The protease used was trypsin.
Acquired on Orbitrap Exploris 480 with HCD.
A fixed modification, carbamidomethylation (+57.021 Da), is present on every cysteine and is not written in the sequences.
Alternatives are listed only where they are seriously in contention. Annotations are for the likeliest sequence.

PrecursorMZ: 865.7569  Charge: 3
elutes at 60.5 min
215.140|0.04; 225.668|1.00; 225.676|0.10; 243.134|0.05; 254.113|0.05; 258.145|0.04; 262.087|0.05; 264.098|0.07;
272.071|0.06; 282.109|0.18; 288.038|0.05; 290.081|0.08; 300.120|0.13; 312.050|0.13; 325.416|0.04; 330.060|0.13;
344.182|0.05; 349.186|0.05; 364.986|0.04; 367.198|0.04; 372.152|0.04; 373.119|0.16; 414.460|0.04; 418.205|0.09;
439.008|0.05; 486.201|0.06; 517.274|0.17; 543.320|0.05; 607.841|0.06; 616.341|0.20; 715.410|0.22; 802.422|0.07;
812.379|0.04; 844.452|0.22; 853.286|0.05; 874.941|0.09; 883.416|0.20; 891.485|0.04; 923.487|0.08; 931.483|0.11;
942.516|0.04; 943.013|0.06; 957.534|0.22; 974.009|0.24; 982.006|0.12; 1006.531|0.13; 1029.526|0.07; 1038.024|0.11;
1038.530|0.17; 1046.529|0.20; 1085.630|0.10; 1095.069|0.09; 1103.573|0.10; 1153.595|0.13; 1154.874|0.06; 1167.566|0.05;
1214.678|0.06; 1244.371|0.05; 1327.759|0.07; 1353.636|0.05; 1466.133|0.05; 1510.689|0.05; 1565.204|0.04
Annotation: y3 +NER 418.205; y4 +V 517.274; y5 +V 616.341; y6 +V 715.410; y7 +E 844.452; y8 +L 957.534; y9 +K 1085.630; y9(2+) 543.320; y10 +E 1214.678; y10(2+) 607.841; y11 +L 1327.759; y14(2+) +EEM[Dioxidation] 874.941; y15(2+) +L 931.483; y16(2+) +T 982.006; y17(2+) +E 1046.529; y19(2+) +TL 1153.595; b2 +EC 290.081; y17-17(2+) 1038.024; b2-18 272.071; b3-18 373.119; b4-18 486.201; a2 262.087; TLE internal 344.182; y17-17(2+) M+1 1038.530
Best hit: ECTLETLEEM[Dioxidation]LEKLEVVVNER
Match confidence: 85%
Modified residues: dioxidation on M10; Precursor error: +1.3 ppm; Matched intensity: 43%; Precursor neutral mass: 2594.249 Da